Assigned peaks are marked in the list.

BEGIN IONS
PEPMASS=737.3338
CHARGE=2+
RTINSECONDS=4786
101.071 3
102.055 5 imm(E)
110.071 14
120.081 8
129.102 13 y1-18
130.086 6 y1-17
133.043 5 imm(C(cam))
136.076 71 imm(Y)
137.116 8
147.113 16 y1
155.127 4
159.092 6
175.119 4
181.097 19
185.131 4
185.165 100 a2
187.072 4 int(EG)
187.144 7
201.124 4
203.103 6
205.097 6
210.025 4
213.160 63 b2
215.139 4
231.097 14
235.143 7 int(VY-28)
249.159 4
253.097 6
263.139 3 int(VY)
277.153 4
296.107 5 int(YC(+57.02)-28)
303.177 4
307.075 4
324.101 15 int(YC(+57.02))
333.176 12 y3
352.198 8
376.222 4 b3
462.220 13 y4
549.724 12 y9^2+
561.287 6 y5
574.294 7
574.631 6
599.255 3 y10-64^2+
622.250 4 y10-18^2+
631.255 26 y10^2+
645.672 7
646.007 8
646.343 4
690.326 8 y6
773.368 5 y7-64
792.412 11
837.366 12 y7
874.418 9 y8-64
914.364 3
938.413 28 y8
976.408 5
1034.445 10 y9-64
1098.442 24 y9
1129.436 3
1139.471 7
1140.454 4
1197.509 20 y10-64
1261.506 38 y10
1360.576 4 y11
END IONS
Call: IVYC(+57.02)TM(+15.99)EVEGEK
Reliability: 0.99
Elemental formula: C62H100N14O23S2; Share of listed intensity explained: 73%; Backbone bonds with an ion: 10 of 11; Protein match: Calcium-dependent secretion activator 2 (CADPS2, Q86UW7); Neutral mass: 1472.653 Da; Order not shown by the fragments: G10-E11

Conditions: The biological source of the sample is Homo sapiens. Conditions of this sample: material: prostate tissue (FFPE); method: Super-SILAC spike-in, Q Exactive; extract: whole cell protein extract, FASP, SAX fractionated. Digestion was done with trypsin. Fragmentation by HCD.